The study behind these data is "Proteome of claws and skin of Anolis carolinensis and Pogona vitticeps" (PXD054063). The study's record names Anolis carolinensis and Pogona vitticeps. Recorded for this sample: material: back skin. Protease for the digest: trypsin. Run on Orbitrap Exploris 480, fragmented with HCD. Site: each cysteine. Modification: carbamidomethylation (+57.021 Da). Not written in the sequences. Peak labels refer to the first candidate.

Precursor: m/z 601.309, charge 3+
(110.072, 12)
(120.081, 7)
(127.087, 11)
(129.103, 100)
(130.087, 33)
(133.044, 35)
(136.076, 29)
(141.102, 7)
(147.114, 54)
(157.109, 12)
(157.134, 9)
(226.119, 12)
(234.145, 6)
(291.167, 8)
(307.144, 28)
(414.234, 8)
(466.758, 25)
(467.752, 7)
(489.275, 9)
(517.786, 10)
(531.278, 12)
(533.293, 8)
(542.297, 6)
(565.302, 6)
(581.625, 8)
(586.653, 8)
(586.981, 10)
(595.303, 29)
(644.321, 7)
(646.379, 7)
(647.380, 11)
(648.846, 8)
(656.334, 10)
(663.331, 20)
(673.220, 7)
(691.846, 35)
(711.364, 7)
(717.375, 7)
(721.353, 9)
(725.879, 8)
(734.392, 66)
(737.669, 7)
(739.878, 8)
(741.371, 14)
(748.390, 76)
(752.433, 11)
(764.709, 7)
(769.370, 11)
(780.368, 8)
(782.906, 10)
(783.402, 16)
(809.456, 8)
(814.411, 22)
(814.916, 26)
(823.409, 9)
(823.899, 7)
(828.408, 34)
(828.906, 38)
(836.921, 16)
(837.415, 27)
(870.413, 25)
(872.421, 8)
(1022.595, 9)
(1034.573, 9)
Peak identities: 147.114 is y1 | 307.144 is y2 | 466.758 is y8^2 | 531.278 is y9^2 | 823.409 is y14^2 | 741.371 is b6 | 870.413 is b7 | 663.331 is b11^2 | 691.846 is b12^2 | 748.390 is b13^2 | 828.408 is b14^2 | 129.103 is y1-18 | 130.087 is y1-17 | 814.411 is y14-18^2 | 739.878 is b13-17^2 | 595.303 is p-18^3 | 133.044 is Imm-C(cam) | 814.916 is y14-18^2 M+1 | 828.906 is b14^2 M+1
Rank 1: RPWTAEELRGEGLCK
Posterior probability: 99%
Modified residues: only the fixed ones
Elemental formula: C77H124N24O24S
Calculated monoisotopic mass: 1800.8941 Da
Backbone bonds with an ion: 7 of 14
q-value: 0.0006
Protein match: peptidylprolyl isomerase (FKBP3, A0ABM5FCD0)
Location: 7-21
Organism: Pogona vitticeps